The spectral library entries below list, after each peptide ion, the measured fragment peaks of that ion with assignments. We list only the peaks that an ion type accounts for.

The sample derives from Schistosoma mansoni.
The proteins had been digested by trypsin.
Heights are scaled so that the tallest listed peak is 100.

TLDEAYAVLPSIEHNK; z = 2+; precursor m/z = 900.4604
- 136.075 <100> Y immonium
- 824.427 <85> y7+
- 129.102 <79> y1-H2O+
- 187.144 <43> a2+
- 147.113 <37> y1+
- 937.503 <33> y8+
- 130.086 <32> y1-NH3+
- 312.155 <30> b3-H2O+
- 671.349 <29> y12++
- 398.214 <26> y3+
- 215.139 <26> b2+
- 1273.653 <25> b12+
- 197.129 <24> b2-H2O+
- 527.257 <21> y4+
- 330.167 <20> b3+
- 512.239 <17> b5-H2O+
Confidence: 99%

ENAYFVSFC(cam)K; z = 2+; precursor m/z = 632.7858
- 136.076 <100> Y immonium
- 120.081 <72> F immonium
- 307.143 <61> y2+
- 541.243 <40> y4+
- 129.102 <38> y1-H2O+
- 226.082 <35> b2-H2O+
- 102.055 <29> a1+
- 147.113 <26> y1+
- 640.313 <23> y5+
- 244.092 <22> b2+
- 216.098 <22> a2+
- 130.086 <21> y1-NH3+
- 787.377 <21> y6+
- 297.119 <21> b3-H2O+
- 133.043 <20> C(cam) immonium
- 454.211 <18> y3+
- 315.129 <12> b3+
- 289.132 <8> y2-H2O+
Confidence: 99%

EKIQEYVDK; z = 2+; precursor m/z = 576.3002
- 129.102 <100> y1-H2O+
- 86.097 <69> L/I immonium
- 84.081 <56> K-NH3 immonium
- 147.113 <36> y1+
- 136.075 <33> Y immonium
- 240.134 <29> b2-H2O+
- 130.086 <22> y1-NH3+
- 84.045 <19> E-H2O immonium
- 262.139 <17> y2+
- 102.055 <14> a1+
- 894.457 <11> y7+
- 101.071 <11> Q immonium
- 524.271 <10> y4+
- 361.208 <8> y3+
- 781.367 <8> y6+
- 258.144 <6> b2+
- 653.314 <6> y5+
- 421.170 <6> int. QEY
- 353.217 <6> b3-H2O+
- 371.230 <5> b3+
- 244.128 <5> y2-H2O+
Confidence: 99%